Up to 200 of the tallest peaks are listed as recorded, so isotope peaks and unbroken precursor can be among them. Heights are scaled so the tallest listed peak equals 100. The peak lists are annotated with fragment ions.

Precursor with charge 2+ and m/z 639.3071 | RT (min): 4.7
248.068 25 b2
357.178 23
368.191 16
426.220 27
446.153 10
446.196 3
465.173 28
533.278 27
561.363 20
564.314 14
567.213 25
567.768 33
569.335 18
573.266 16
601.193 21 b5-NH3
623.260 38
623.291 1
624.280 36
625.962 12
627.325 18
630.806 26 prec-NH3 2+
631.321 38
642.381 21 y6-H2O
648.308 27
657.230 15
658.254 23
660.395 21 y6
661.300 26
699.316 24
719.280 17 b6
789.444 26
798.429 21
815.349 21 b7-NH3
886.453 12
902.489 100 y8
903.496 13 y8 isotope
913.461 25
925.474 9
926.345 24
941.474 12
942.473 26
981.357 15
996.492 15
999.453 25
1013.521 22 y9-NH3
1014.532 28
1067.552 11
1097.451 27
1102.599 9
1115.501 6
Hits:
  C[Carbamidomethyl]SQNQTLEAVK, 0.90
Mods: carbamidomethylation on C1 | Calculated mass: 1276.6082 Da | Precursor error: -6.7 ppm | Explained intensity: 26% | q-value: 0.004 | Residues the ladder does not order: C1-S2, N4-Q5, L7-K11

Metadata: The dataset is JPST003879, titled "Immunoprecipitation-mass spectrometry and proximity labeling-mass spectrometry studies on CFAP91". Derived from Mus musculus. Sample details: method: nanoLC-MS/MS, timsTOF Pro. The enzyme used for digestion was trypsin.